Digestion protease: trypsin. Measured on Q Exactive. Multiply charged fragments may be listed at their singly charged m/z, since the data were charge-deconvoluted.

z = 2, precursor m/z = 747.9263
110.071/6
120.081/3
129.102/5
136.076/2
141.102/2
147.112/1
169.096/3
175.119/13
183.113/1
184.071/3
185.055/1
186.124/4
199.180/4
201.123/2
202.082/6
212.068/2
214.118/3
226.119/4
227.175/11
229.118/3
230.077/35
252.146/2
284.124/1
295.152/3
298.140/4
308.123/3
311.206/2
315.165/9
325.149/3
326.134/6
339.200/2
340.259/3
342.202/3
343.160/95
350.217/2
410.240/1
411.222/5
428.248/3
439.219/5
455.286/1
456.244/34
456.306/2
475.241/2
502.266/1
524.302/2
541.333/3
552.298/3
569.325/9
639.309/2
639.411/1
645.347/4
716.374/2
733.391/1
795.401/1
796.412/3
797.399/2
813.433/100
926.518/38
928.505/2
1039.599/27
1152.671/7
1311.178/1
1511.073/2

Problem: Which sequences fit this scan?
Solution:
* NDLLILPAGIYHR	99%

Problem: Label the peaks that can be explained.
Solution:
- y1, 175.119
- y3, 475.241
- y5, 645.347
- y6, 716.374
- y7, 813.433
- y8, 926.518
- y9, 1039.599
- y10, 1152.671
- b2, 230.077
- b3, 343.160
- b4, 456.244
- b5, 569.325
- y2-NH3, 295.152
- y7-NH3, 796.412
- b2-H2O, 212.068
- b3-H2O, 325.149
- b3-NH3, 326.134
- b4-NH3, 439.219
- b5-NH3, 552.298
- a2, 202.082
- a3, 315.165
- a4, 428.248
- a5, 541.333
- internal PA-CO, 141.102
- internal PA, 169.096
- internal LL-CO, 199.180
- internal DL-CO, 201.123
- internal PAG, 226.119
- internal LL, 227.175
- internal DL, 229.118
- internal LPAG, 339.200
- internal LLI, 340.259
- internal DLL, 342.202
- internal DLLI, 455.286
- internal PAGIY, 502.266
- imm(H), 110.071
- imm(Y), 136.076

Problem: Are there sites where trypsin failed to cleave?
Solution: It has none.

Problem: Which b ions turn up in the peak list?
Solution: b2, b3, b4 and b5.

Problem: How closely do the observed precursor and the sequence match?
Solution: The m/z calculates to 747.9250, so the error is +1.7 ppm.

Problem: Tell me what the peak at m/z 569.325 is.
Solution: m/z 569.325 is due to b5, that is, the first 5 residues (NDLLI), charge 1+.